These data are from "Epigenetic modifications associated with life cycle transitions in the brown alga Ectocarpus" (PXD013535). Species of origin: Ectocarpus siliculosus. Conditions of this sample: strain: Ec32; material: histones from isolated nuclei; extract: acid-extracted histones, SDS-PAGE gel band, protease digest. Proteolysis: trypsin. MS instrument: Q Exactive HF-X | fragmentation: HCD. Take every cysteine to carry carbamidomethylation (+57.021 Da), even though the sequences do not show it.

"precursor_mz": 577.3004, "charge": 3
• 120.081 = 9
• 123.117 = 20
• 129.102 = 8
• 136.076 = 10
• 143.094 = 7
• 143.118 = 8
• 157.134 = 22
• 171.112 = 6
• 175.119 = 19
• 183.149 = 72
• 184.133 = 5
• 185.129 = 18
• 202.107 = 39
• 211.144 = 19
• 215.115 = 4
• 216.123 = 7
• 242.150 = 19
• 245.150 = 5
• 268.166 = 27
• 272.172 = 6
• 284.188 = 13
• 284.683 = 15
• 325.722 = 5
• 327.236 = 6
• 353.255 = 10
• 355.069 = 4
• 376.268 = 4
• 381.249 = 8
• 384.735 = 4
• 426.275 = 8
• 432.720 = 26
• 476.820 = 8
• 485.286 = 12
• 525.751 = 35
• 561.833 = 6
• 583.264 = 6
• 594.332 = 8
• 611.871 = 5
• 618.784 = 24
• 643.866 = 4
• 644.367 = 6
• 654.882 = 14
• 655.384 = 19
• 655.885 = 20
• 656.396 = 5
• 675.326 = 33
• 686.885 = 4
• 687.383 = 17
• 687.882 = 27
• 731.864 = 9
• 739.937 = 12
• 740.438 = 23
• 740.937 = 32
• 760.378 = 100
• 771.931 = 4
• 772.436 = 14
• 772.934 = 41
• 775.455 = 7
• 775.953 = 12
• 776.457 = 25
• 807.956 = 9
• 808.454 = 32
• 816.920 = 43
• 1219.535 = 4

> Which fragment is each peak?
175.119: y1 +R
432.720: y6^2
525.751: y8^2 +AD
583.264: y9^2 +D
618.784: y10^2 +A
675.326: y11^2 +L
731.864: y12^2 +L
760.378: y13^2 +G
816.920: y14^2 +L
211.144: b2 +PL
268.166: b3 +G
381.249: b4 +L
1219.535: y10-NH3
183.149: a2
353.255: a4
143.118: int. LG-CO
157.134: int. LA-CO
171.112: int. LG
185.129: int. LA
120.081: immonium F

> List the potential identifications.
{"PLGLLADADQERFER": "99%"}

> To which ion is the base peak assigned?
It is y13^2 at m/z 760.378: the last 13 residues (GLLADADQERFER), charge 2+.